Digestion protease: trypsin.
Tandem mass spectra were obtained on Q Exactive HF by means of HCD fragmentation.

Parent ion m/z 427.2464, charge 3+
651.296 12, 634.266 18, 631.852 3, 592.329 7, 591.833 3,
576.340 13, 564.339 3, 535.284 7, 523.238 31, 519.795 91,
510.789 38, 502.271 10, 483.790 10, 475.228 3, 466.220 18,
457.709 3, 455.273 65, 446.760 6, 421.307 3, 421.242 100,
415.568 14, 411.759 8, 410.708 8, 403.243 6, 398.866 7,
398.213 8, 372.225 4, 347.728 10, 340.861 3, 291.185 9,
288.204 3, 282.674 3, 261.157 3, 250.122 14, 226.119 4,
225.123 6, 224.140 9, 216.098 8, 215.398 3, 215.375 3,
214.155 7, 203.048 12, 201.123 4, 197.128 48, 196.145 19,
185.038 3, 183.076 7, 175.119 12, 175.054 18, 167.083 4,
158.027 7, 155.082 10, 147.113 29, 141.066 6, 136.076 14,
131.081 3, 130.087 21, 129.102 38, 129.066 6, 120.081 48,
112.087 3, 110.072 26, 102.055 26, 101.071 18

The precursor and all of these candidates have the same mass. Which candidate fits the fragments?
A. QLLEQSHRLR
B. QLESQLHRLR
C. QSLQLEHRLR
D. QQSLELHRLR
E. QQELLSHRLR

B: QLESQLHRLR. The b and y ions that match come to 5 for A, 8 for B, 5 for C, 5 for D and 4 for E.

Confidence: very high, 99%
Explained peaks:
421.242,parent-H2O 3+
519.795,y8 2+
455.273,y7 2+
510.789,y8-H2O 2+
110.072,Imm-H
102.055,Imm-E
101.071,a1
576.340,y9 2+
175.119,y1
347.728,y5 2+
224.140,b2-H2O
291.185,y4 2+
411.759,y6 2+
216.098,int(SQ)
214.155,a2
446.760,y7-NH3 2+
225.123,b2-NH3
403.243,y6-NH3 2+
564.339,y4-NH3
288.204,y2
112.087,Imm-R-NH3
282.674,y4-NH3 2+